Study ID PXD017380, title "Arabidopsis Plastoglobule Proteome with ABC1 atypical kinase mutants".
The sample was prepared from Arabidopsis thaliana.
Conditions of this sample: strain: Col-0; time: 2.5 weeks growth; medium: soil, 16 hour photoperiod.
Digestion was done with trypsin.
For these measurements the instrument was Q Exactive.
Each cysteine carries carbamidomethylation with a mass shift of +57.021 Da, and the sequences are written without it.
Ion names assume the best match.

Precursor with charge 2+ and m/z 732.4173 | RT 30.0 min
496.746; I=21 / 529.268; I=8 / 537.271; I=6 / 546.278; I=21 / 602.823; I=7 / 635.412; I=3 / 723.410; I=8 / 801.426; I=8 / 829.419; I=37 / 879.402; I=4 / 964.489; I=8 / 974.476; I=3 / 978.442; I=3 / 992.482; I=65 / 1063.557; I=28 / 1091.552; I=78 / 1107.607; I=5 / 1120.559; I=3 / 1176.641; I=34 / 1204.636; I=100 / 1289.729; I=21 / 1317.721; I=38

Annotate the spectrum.
635.412 = y5, 1107.607 = y11, 829.419 = b9, 992.482 = b10, 496.746 = b10 2+, 1091.552 = b11, 546.278 = b11 2+, 1204.636 = b12, 602.823 = b12 2+, 1317.721 = b13, 974.476 = b10-H2O, 537.271 = b11-H2O 2+, 801.426 = a9, 964.489 = a10, 1063.557 = a11, 1176.641 = a12, 1289.729 = a13, 723.410 = precursor-H2O 2+

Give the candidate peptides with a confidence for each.
ISRGDGGSVYVLIK (confident, 99%)